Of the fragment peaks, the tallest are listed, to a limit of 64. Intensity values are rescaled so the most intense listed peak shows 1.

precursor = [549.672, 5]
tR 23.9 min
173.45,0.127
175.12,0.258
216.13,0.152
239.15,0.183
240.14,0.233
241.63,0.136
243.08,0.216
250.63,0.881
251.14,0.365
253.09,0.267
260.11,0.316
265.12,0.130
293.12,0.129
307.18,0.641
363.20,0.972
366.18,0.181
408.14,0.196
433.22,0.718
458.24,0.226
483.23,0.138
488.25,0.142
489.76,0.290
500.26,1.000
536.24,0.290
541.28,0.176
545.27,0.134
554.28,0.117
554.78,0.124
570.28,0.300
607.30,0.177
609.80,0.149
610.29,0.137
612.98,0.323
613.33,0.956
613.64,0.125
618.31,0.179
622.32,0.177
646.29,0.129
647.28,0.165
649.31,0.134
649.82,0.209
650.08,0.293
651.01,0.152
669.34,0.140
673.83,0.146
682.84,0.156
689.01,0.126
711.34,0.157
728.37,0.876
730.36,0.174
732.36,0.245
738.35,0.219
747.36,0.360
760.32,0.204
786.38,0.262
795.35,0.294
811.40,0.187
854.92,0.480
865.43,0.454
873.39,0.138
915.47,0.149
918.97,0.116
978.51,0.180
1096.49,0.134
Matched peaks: 175.12 is y1 +R | 363.20 is y3 +ST | 500.26 is y4 +H | 250.63 is y4^2 | 307.18 is y5^2 +I | 728.37 is y6 +D | 865.43 is y7 +H | 433.22 is y7^2 | 978.51 is y8 +L | 489.76 is y8^2 | 554.28 is y9^2 +E | 618.31 is y10^2 +Q | 682.84 is y11^2 +E | 747.36 is y12^2 +E | 811.40 is y13^2 +K | 541.28 is y13^3 | 854.92 is y14^2 +S | 570.28 is y14^3 | 918.97 is y15^2 +K | 612.98 is y15^3 | 689.01 is y17^3 +DI | 786.38 is y19^3 +YE | 260.11 is b2 +MQ | 795.35 is b6 | 711.34 is b17^3 | 483.23 is y4-17 | 241.63 is y4-18^2 | 545.27 is y9-18^2 | 609.80 is y10-17^2 | 673.83 is y11-18^2 | 738.35 is y12-18^2 | 243.08 is b2-17 | 216.13 is internal-KS | 253.09 is internal-HD | 265.12 is internal-YE-28 | 293.12 is internal-YE | 366.18 is internal-LHD | 408.14 is internal-YED | 554.78 is y9^2 M+1
ID: MQKYEDIKSKEEQELHDIHSTR (confidence 99%)
Modified residues: none; Theoretical neutral mass: 2743.3235 Da; Matched intensity: 69%; Bond coverage: 18 of 21; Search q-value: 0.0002; Protein match: Neuronal membrane glycoprotein M6-a (Gpm6a, P35802); Location: 248-269; Taxon: Mus musculus; Neutral mass: 2743.324 Da; Stretches of unproven order: M1-Q2, Y4-E5, S20-T21

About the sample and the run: Biological source: Mus musculus. The study tests whether a peripheral nerve crush injury triggers dystonia-like movement in mice carrying the DYT-TOR1A knock-in mutation, compared with wild-type mice. Cortex, striatum and cerebellum from injured and naive animals were profiled by proteomics as part of a multi-omic analysis. Tissue lysed in RIPA buffer, acetone precipitated, reduced and alkylated, separated by SDS-PAGE, each lane cut into 15 slices and digested in-gel with trypsin; nanoLC-MS/MS on Orbitrap Fusion, 30 min C18 gradient, HCD, data-dependent label-free acquisition. Experimental condition: material: cerebral cortex; treatment: naive (no nerve injury); fraction: 5. Peptides were generated by digestion with trypsin. Spectra from Orbitrap Fusion, fragmentation method HCD.